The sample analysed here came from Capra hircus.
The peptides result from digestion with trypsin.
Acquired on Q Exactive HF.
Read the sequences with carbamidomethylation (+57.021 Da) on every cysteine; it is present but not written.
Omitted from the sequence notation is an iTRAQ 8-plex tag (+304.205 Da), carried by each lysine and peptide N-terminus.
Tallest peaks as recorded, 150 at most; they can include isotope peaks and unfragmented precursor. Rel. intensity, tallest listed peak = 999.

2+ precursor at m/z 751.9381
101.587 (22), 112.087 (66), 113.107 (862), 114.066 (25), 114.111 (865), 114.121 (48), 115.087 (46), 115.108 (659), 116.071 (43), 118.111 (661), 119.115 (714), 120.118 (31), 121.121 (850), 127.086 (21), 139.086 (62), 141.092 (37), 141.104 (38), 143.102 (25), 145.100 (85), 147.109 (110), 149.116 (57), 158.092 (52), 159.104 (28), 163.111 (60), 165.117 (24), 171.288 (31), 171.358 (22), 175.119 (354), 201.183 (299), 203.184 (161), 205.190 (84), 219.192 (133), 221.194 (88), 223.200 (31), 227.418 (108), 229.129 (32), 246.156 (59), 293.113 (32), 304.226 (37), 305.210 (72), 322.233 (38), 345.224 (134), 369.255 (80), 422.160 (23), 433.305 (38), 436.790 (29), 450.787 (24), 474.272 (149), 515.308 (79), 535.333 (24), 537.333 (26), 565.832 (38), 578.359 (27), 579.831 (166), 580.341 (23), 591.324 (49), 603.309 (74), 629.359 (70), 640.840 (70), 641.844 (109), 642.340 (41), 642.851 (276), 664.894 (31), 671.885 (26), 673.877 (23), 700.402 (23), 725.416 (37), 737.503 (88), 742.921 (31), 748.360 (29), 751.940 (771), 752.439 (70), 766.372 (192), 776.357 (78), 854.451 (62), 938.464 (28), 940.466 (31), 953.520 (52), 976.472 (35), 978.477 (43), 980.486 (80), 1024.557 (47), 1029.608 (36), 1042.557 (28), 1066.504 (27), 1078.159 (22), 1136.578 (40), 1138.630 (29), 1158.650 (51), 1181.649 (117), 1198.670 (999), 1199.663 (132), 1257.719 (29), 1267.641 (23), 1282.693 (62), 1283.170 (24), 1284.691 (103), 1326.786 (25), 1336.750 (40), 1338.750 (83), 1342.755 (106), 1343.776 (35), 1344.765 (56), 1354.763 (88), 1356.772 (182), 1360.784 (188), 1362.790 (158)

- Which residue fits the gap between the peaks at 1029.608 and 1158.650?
  The gap is 129.042, which matches glutamate (E), residue mass 129.043.

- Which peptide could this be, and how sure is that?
  KYEEVAR
Estimated confidence: 99%
Runners-up: none

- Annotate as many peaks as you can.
  175.12 (y1) | 246.16 (y2) | 345.22 (y3) | 474.27 (y4) | 603.31 (y5) | 766.37 (y6) | 737.50 (b1) | 1029.61 (b3) | 1158.65 (b4) | 579.83 (b4^2) | 1257.72 (b5) | 629.36 (b5^2) | 664.89 (b6^2) | 158.09 (y1-NH3) | 229.13 (y2-NH3) | 748.36 (y6-H2O) | 751.94 (prec^2) | 112.09 (imm(R-NH3)) | 305.21 (whole tag) | 113.11 (tag reporter) | 114.11 (tag reporter) | 114.12 (tag reporter) | 115.11 (tag reporter) | 118.11 (tag reporter) | 119.12 (tag reporter) | 120.12 (tag reporter) | 121.12 (tag reporter) | 752.44 (prec^2 iso1)

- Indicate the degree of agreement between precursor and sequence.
  The theoretical m/z is 751.9430, which gives an error of -6.5 ppm.

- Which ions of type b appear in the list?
  b1, b3, b4, b5 and b6.